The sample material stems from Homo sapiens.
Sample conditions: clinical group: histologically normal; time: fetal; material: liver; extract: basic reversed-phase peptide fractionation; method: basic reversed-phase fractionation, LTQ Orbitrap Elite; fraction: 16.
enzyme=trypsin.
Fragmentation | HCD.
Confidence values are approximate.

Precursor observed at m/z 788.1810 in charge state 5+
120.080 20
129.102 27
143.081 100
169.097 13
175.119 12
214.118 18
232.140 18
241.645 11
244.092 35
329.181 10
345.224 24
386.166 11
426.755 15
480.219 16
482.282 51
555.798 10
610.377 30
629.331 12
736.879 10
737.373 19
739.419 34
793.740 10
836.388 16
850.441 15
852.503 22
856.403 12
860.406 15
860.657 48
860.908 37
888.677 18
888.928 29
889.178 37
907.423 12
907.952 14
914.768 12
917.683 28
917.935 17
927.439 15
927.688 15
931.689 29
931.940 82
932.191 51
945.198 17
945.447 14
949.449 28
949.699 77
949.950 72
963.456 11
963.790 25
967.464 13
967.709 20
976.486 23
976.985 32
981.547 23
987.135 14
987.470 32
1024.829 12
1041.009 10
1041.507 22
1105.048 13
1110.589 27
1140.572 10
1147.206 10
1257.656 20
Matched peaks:
F immonium	120.080
b2	143.081
y1	175.119
b3	214.118
y2	232.140
y4(2+)	241.645
AGD internal	244.092
AKE internal	329.181
y3	345.224
b5	386.166
y7(2+)	426.755
HDVQ internal	480.219
y4	482.282
y9(2+)	555.798
y5	610.377
y10(2+)	629.331
y12(2+)	736.879
y6	739.419
y20(3+)	793.740
y14(2+)	850.441
y7	852.503
y15(2+)	907.952
y24(3+)	963.456
y24(3+) iso1	963.790
y16(2+)	976.486
y16(2+) iso1	976.985
y8	981.547
y25(3+)	987.135
y25(3+) iso1	987.470
y26(3+)	1024.829
y17(2+)	1041.009
y17(2+) iso1	1041.507
y18(2+)	1105.048
y9	1110.589
y19(2+)	1140.572
y10	1257.656
Peptide: AAAGDLGGDHLAFSC[+57.0215]DVAKEHDVQNTFEELEKHLGR (99%)
Elemental formula: C168H258N50O58S
Calculated mass: 3935.8497 Da
Share of listed intensity explained: 50%
Organism: Homo sapiens
Residues the ladder does not order: G4-D5, L6-H10, F13-D16, V23-Q24, N25-T26